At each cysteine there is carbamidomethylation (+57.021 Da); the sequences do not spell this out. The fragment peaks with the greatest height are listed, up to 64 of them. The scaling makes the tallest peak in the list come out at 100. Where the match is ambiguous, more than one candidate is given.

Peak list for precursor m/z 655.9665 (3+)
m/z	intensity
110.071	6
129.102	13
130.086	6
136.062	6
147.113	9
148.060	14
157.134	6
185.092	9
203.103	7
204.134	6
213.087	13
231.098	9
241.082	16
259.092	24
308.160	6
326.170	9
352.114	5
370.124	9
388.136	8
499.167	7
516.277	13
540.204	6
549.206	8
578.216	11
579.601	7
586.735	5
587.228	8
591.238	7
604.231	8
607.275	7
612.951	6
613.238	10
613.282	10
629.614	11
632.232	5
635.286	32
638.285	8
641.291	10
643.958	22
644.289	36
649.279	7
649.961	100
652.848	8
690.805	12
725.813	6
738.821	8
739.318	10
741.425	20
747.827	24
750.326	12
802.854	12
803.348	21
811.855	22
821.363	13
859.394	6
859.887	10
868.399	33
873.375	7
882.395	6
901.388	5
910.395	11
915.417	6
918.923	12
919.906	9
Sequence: ETLQNSEQEQPKPNTGK plus a calcium ion in place of two protons (+37.947 Da), site not determined [strong]
Taxon: Mus musculus | Precursor neutral mass: 1964.878 Da
Peak assignments: 129.102 y1-H2O | 130.086 y1-NH3 | 147.113 y1 | 203.103 a2 | 204.134 y2 | 213.087 b2-H2O | 231.098 b2 | 326.170 b3-H2O | 516.277 y5 | 612.951 y16^3+ | 613.282 y16^3+ iso1 | 638.285 y11-H2O^2+ | 649.961 prec-H2O^3+ | 690.805 y12^2+ | 725.813 b12^2+ | 738.821 y13-H2O^2+ | 739.318 y13-NH3^2+ | 741.425 y7 | 747.827 y13^2+ | 802.854 y14-H2O^2+ | 803.348 y14-NH3^2+ | 811.855 y14^2+ | 859.394 y15-H2O^2+ | 859.887 y15-NH3^2+ | 868.399 y15^2+ | 873.375 b15-NH3^2+ | 901.388 b16-H2O^2+ | 910.395 b16^2+ | 918.923 y16^2+

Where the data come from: The sample originates from Mus musculus. Sample details: strain: Min6; material: pancreatic beta cell line cells; treatment: anti-Flag pull-down; extract: Flag immunoprecipitation eluate. Digestion: trypsin. Run on Orbitrap Fusion Lumos, fragmented with HCD.